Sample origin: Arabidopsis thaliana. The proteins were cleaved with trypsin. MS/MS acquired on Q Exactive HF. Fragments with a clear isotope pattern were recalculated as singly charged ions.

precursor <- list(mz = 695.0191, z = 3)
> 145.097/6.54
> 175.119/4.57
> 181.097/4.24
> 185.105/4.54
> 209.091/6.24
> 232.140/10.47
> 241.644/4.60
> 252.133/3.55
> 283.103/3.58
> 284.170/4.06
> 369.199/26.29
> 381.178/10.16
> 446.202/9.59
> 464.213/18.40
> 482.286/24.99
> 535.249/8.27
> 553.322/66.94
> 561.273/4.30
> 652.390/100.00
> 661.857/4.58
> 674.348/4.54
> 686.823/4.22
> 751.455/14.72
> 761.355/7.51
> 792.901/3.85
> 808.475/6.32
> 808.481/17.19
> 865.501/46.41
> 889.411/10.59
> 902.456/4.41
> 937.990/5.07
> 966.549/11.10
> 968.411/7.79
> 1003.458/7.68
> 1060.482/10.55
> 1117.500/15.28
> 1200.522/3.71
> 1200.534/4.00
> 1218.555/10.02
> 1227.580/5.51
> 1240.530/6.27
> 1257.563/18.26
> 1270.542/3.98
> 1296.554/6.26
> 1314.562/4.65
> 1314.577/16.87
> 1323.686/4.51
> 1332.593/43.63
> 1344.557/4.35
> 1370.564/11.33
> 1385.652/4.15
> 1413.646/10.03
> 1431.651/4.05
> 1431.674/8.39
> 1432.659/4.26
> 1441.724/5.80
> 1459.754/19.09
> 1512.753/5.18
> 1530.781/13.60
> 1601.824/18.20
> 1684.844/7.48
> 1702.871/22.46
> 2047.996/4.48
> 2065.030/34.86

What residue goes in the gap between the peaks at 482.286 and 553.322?
Delta = 71.036; match: alanine (A) (residue mass 71.037).

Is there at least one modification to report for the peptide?
Yes. What should be reported: cyclisation to pyroglutamate on the N-terminus.

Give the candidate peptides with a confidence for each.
{"(pyro)-QPATTAAHGANGGTGGVVALHGR": "99%"}

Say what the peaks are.
y1 (175.119) | a2 (181.097) | y3^2+ (185.105) | b2 (209.091) | y2 (232.140) | y4^2+ (241.644) | a3 (252.133) | y3 (369.199) | b4 (381.178) | b5-H2O (464.213) | y4 (482.286) | b6-H2O (535.249) | y5 (553.322) | y6 (652.390) | y15^2+ (661.857) | y7 (751.455) | b8 (761.355) | y18-NH3^2+ (792.901) | y8 (808.481) | y9 (865.501) | b10 (889.411) | y20^2+ (902.456) | y21^2+ (937.990) | y10 (966.549) | b11 (1003.458) | b12 (1060.482) | b13 (1117.500) | b14-H2O (1200.534) | b14 (1218.555) | b15-H2O (1257.563) | b16-H2O (1314.577) | b16 (1332.593) | b17-H2O (1413.646) | b17 (1431.651) | b17 isotope (1432.659) | y16-H2O (1441.724) | y16 (1459.754) | y17-H2O (1512.753) | y17 (1530.781) | y18 (1601.824) | y19-H2O (1684.844) | y19 (1702.871)

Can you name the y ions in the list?
y1, y2, y3, y4, y5, y6, y7, y8, y9, y10, y15, y16, y17, y18, y19, y20 and y21.

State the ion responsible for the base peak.
m/z 652.390 is y6: the last 6 residues (VALHGR), charge 1+.

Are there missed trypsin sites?
Zero.

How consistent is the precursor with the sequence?
Theoretical m/z 695.0191; mass error 0.0 ppm.